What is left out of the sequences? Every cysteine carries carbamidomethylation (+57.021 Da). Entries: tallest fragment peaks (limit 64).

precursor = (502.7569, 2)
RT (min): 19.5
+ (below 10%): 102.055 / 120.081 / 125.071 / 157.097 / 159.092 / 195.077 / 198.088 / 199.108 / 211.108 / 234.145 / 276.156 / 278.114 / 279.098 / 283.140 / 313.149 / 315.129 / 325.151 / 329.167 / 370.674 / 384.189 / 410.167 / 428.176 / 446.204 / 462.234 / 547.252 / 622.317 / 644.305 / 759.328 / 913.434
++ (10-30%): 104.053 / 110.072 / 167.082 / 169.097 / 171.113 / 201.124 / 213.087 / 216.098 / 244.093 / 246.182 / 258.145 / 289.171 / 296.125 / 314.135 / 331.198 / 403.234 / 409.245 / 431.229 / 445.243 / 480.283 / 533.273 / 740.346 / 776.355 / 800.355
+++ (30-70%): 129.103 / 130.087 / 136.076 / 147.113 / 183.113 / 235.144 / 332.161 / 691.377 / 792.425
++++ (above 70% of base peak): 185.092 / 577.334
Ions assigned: 129.10 (y1-H2O+) | 130.09 (y1-NH3+) | 136.08 (Imm-Y) | 147.11 (y1+) | 169.10 (internal-PA) | 171.11 (internal-PT-CO) | 185.09 (a2+) | 195.08 (b2-H2O+) | 198.09 (internal-TN-H2O) | 199.11 (internal-PT) | 213.09 (b2+) | 216.10 (internal-TN) | 246.18 (y2+) | 283.14 (internal-NPA) | 289.17 (y5++) | 296.13 (b3-H2O+) | 313.15 (internal-PTN) | 314.14 (b3+) | 332.16 (internal-PAY) | 384.19 (internal-TNPA) | 409.25 (y3+) | 410.17 (b4-H2O+) | 428.18 (b4+) | 431.23 (internal-PAYV) | 445.24 (y8++) | 446.20 (internal-NPAY) | 480.28 (y4+) | 577.33 (y5+) | 644.31 (internal-PTNPAY) | 691.38 (y6+) | 759.33 (b7+) | 792.43 (y7+)
Plausible peptides:
- DPTNPAYVK (99%)
Formula: C45H69N11O15
Theoretical neutral mass: 1003.4975 Da
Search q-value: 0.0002
Protein match: Uncharacterized protein LOC116308307 (LOC116308307, A0A6P8J3G8)
Protein positions: 66-74
Observed mass: 1003.499 Da
Order not fixed by the main ion series: none

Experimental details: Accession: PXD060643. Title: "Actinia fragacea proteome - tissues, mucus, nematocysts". Material from Actinia fragacea was analysed. Experimental condition: extract: SDT buffer protein extract, trypsin digest. Enzymatic digestion was performed using trypsin. The spectra come from Q Exactive HF, and fragmentation was by HCD.